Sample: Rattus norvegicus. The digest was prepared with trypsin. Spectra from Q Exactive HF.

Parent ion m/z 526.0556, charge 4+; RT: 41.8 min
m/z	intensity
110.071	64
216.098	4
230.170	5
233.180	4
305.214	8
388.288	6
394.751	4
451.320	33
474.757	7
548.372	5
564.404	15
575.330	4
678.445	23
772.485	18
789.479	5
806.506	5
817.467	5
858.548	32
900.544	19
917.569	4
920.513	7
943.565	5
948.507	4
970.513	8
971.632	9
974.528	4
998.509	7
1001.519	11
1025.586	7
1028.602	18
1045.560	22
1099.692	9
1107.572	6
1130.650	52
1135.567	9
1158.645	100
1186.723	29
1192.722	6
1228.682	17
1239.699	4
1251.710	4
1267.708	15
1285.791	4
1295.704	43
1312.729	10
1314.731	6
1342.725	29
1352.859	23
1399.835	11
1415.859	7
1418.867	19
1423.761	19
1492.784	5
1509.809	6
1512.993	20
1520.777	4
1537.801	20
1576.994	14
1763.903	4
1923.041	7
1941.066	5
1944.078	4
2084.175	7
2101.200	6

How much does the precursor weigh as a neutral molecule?
A neutral mass of 2100.193 Da follows from (m/z − 1.00728) × 4.

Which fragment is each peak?
451.320 -> y1 +K[+304.2071] | 564.404 -> y2 +L | 678.445 -> y3 +N | 806.506 -> y4 +Q | 943.565 -> y5 +H | 817.467 -> b4 | 948.507 -> b5 +M | 474.757 -> b5++ | 1045.560 -> b6 +P | 1158.645 -> b7 +I | 1295.704 -> b8 +H | 1423.761 -> b9 +Q | 1537.801 -> b10 +N | 789.479 -> y4-NH3 | 1267.708 -> y8-NH3 | 575.330 -> b2-NH3 | 1520.777 -> b10-NH3 | 920.513 -> a5 | 1130.650 -> a7 | 1509.809 -> a10 | 2101.200 -> precursor | 110.071 -> immonium H | 305.214 -> intact tag

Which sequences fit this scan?
- [+304.2071]-MRPQMPIHQNLK[+304.2071]: 0.99